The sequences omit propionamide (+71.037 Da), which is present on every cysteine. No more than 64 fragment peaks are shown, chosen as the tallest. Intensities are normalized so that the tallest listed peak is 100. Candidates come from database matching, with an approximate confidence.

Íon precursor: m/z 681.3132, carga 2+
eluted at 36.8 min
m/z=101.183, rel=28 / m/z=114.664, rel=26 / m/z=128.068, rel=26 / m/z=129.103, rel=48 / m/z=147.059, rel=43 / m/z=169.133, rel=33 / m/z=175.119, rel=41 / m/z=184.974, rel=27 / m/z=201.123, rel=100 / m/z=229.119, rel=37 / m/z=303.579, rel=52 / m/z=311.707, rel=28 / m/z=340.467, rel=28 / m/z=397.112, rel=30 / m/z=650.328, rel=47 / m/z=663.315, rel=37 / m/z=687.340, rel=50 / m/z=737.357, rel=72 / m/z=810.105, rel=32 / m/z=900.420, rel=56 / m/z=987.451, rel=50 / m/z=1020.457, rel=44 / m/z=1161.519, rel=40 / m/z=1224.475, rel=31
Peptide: LSCSYSGFSSPR (prob. 0.99)
Formula: C58H88N16O20S
Calculated monoisotopic mass: 1360.6082 Da
Mass error: +2.7 ppm
Matched intensity: 36%
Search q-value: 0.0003
Measured neutral mass: 1360.612 Da
Annotated peaks:
m/z=101.183, rel=28, label=? / m/z=114.664, rel=26, label=? / m/z=128.068, rel=26, label=? / m/z=129.103, rel=48, label=? / m/z=147.059, rel=43, label=? / m/z=169.133, rel=33, label=? / m/z=175.119, rel=41, label=y1+ / m/z=184.974, rel=27, label=? / m/z=201.123, rel=100, label=b2+ / m/z=229.119, rel=37, label=? / m/z=303.579, rel=52, label=? / m/z=311.707, rel=28, label=? / m/z=340.467, rel=28, label=? / m/z=397.112, rel=30, label=? / m/z=650.328, rel=47, label=y6+ / m/z=663.315, rel=37, label=? / m/z=687.340, rel=50, label=? / m/z=737.357, rel=72, label=y7+ / m/z=810.105, rel=32, label=? / m/z=900.420, rel=56, label=y8+ / m/z=987.451, rel=50, label=y9+ / m/z=1020.457, rel=44, label=? / m/z=1161.519, rel=40, label=? / m/z=1224.475, rel=31, label=?

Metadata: The sample was prepared from Bos taurus. Experimental condition: strain: German Holstein; material: kidney cortex and medulla; medium: total mixed ration, 15% crude protein. The digesting enzyme was trypsin. Run on Q Exactive HF.